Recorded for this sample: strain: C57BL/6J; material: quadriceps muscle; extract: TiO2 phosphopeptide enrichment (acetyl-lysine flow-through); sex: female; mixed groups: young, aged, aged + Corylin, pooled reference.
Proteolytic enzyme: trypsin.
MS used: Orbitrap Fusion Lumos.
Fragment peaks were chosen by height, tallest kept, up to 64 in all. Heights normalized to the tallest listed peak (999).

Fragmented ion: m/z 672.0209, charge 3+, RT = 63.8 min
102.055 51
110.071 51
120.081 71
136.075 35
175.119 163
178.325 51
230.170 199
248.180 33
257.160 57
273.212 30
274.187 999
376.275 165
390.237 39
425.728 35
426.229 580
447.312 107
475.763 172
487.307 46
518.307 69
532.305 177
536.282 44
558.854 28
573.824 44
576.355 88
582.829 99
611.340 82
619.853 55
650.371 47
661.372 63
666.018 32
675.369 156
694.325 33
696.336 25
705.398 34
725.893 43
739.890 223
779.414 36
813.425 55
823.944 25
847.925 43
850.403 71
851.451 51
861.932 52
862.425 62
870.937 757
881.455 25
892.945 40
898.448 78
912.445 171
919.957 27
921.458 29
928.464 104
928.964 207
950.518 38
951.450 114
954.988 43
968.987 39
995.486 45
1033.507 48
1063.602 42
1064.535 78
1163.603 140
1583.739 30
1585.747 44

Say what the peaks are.
175.119 y_1
274.187 y_2
536.282 y_4
850.403 y_7
951.450 y_8
1064.535 y_9
1163.603 y_10
851.451 b_3
426.229 b_3²⁺
950.518 b_4
475.763 b_4²⁺
1063.602 b_5
532.305 b_5²⁺
582.829 b_6²⁺
611.340 b_7²⁺
675.369 b_8²⁺
739.890 b_9²⁺
813.425 b_10²⁺
870.937 b_11²⁺
257.160 y_2-NH3
573.824 b_6-H2O²⁺
861.932 b_11-H2O²⁺
862.425 b_11-NH3²⁺
666.018 prec-H2O³⁺
102.055 imm. E
120.081 imm. F
230.170 intact tag

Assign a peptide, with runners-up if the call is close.
(tmt)-C(mmts)K(tmt)DVLTGQEFDVR [secure, 99%]

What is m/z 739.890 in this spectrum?
The peak at m/z 739.890 belongs to b_9²⁺, i.e. the first 9 residues (CKDVLTGQE), charge 2+.

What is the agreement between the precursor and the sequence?
Calculation gives m/z 672.0216, hence an error of -1.0 ppm.

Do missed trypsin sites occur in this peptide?
missed=1; after K2.